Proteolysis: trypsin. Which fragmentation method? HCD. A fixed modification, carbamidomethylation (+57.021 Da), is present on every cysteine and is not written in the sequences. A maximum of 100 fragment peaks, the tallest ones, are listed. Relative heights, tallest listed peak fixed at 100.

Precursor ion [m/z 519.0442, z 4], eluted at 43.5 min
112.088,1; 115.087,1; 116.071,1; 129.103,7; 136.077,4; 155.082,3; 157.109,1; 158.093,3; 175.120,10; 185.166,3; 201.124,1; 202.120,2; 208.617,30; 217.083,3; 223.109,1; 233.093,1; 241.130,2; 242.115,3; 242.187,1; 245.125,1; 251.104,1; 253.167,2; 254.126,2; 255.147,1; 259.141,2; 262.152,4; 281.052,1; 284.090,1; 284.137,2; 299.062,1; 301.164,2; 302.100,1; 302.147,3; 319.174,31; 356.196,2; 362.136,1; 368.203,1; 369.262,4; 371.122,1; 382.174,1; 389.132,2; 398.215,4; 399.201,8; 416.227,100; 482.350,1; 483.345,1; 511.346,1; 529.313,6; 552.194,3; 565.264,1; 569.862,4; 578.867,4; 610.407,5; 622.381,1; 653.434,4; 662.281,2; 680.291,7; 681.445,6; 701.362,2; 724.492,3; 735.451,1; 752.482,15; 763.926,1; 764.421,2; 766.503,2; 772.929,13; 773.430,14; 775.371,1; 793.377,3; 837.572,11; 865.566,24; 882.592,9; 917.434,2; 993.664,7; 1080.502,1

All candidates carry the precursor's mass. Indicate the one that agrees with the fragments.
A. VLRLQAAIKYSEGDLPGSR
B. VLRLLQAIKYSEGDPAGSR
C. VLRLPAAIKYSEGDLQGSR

Which one? A, VLRLQAAIKYSEGDLPGSR. Ion matches (b and y): 19 for A, 5 for B and 5 for C.

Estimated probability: 99%
Annotated peaks:
175.120 y1
262.152 y2
319.174 y3
416.227 y4
208.617 y4++
529.313 y5
701.362 y7
917.434 y9
1080.502 y10
369.262 b3
482.350 b4
610.407 b5
681.445 b6
752.482 b7
865.566 b8
993.664 b9
578.867 b10++
622.381 b11++
772.929 b14++
157.109 y1-H2O
158.093 y1-NH3
245.125 y2-NH3
301.164 y3-H2O
302.147 y3-NH3
398.215 y4-H2O
399.201 y4-NH3
735.451 b7-NH3
569.862 b10-H2O++
763.926 b14-H2O++
764.421 b14-NH3++
185.166 a2
724.492 a7
837.572 a8
155.082 internal PG
217.083 internal SE
223.109 internal YS-CO
233.093 internal YS-H2O
242.115 internal PGS
242.187 internal IK
251.104 internal YS
284.090 internal EGD-H2O
302.100 internal EGD
389.132 internal SEGD
112.088 imm. R-NH3
136.077 imm. Y
773.430 b14++ iso1